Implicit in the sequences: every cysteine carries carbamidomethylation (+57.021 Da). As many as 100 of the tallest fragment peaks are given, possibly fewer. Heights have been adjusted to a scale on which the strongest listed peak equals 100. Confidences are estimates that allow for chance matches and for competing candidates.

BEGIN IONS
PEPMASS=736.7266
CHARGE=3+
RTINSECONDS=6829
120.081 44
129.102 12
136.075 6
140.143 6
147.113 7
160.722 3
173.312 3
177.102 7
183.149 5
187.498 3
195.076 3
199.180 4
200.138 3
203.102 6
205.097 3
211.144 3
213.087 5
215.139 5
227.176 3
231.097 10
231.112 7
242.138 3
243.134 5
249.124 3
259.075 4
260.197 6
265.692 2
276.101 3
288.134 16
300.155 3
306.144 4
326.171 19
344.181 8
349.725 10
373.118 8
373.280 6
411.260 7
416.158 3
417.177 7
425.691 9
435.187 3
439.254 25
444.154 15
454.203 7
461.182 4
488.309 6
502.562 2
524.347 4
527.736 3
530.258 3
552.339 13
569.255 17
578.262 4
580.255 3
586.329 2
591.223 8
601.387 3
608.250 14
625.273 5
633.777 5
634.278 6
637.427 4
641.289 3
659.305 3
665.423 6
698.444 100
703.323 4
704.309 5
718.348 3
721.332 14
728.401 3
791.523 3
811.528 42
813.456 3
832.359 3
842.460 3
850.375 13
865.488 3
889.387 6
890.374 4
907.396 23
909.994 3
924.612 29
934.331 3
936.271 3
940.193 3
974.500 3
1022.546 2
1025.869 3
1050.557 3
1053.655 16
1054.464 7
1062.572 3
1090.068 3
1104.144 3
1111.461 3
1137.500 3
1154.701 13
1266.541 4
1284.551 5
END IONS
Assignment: QM[+15.9949]NAFLEGFTELLPIDLIK, 99%
PTMs: oxidation on M2 | Formula: C102H162N22O30S | Monoisotopic mass: 2207.1548 Da | Mass error: +1.4 ppm | Matched intensity: 77% | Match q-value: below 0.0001 | Protein match: E3 ubiquitin-protein ligase NEDD4-like (NEDD4L, Q96PU5) | Position in protein: 823-841 | Order not fixed by the main ion series: Q1-M2, N3-A4
Fragment ions: imm F (120.081), y1-H2O (129.102), y1 (147.113), internal-GF-CO (177.102), internal-LP-CO (183.149), internal-LL-CO (199.180), internal-TE-CO (203.102), internal-GF (205.097), internal-LP (211.144), internal-TE-H2O (213.087), internal-LE-CO (215.139), internal-LL (227.176), internal-TE (231.097), internal-FT-H2O (231.112), internal-LE (243.134), internal-FT (249.124), b2-NH3 (259.075), y2 (260.197), b2 (276.101), internal-GFT-H2O (288.134), internal-LEG (300.155), internal-GFT (306.144), internal-PID (326.171), internal-TEL (344.181), y6^2+ (349.725), b3-NH3 (373.118), y3 (373.280), internal-EGFT (435.187), internal-LPID (439.254), b4-NH3 (444.154), b4 (461.182), y4 (488.309), internal-PIDLI (552.339), a5 (580.255), b5-NH3 (591.223), y5 (601.387), b5 (608.250), y6 (698.444), b6-H2O (703.323), b6-NH3 (704.309), b6 (721.332), y7 (811.528), b7-H2O (832.359), b7 (850.375), y15-H2O^2+ (865.488), b8-H2O (889.387), b8-NH3 (890.374), b8 (907.396), y8 (924.612), y9 (1053.655), b9 (1054.464), b10-H2O (1137.500), y10 (1154.701), b11-H2O (1266.541), b11 (1284.551)

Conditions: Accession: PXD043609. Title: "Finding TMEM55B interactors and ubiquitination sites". The specimen is from Homo sapiens. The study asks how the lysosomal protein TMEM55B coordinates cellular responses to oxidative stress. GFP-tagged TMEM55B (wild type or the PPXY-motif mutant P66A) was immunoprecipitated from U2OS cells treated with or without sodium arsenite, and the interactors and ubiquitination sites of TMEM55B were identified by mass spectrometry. Sample details: strain: U2OS; material: cells; genotype: overexpression of TMEM55B-GFP; extract: GFP immunoprecipitation, gel bands. Proteins were digested with trypsin. Spectra from Orbitrap Fusion Lumos, fragmentation method HCD.